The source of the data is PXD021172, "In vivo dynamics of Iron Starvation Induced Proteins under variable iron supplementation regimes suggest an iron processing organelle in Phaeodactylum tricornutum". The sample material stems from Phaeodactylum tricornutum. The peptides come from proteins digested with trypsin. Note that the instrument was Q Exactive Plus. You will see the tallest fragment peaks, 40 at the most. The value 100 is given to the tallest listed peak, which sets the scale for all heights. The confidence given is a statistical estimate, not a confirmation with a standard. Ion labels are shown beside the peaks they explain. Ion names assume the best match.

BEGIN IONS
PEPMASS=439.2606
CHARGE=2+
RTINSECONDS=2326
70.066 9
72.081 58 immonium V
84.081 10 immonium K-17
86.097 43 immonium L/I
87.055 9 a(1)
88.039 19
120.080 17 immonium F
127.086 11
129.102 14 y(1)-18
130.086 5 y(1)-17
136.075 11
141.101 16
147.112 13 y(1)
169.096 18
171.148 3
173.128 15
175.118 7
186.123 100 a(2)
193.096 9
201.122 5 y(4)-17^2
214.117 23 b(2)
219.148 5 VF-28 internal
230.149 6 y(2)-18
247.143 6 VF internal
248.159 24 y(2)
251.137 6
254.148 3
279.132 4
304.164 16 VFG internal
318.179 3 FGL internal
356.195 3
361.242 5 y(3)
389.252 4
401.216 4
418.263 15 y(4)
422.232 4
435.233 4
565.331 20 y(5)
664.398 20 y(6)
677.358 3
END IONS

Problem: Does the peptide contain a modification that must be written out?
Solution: None to report.

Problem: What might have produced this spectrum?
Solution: NVVFGLTK
Confidence: 99%

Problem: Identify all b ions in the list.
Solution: b2.

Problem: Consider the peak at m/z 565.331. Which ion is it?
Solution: The signal at m/z 565.331 is annotated y(5): the last 5 residues (FGLTK), charge 1+.